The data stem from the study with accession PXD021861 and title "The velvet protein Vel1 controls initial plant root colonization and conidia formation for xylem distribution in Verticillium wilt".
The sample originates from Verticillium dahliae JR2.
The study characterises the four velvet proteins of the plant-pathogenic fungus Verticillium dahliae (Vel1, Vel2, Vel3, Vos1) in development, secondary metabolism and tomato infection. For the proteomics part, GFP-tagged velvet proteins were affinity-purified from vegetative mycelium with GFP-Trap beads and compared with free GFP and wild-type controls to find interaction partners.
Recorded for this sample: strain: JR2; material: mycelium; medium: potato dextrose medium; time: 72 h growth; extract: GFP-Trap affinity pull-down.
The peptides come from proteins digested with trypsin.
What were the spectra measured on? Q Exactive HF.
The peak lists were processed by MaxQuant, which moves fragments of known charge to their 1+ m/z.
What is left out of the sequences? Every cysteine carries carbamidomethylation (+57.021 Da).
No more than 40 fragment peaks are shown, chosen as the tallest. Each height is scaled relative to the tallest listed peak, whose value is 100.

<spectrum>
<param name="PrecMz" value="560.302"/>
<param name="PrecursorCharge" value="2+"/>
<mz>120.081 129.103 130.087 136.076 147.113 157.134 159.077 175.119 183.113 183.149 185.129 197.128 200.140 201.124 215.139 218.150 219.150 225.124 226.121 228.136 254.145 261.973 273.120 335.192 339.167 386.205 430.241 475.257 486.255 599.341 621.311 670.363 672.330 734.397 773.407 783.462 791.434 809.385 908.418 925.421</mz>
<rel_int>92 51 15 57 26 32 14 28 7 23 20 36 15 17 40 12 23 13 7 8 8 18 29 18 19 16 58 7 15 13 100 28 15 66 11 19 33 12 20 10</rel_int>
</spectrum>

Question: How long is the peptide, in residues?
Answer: 11 residues long.

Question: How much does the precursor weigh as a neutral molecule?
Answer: Take the m/z, subtract 1.00728, multiply what remains by 2, and you get 1118.589 Da.

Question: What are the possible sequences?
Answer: SANLIGGFNAR
ID confidence: fairly confident, 90%

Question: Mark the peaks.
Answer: 175.119 [y1], 621.311 [y6], 734.397 [y7], 159.077 [b2], 273.120 [b3], 386.205 [b4], 228.136 [int IGG], 120.081 [imm. F]

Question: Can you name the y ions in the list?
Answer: y1, y6 and y7.

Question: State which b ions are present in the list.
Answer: b2, b3 and b4.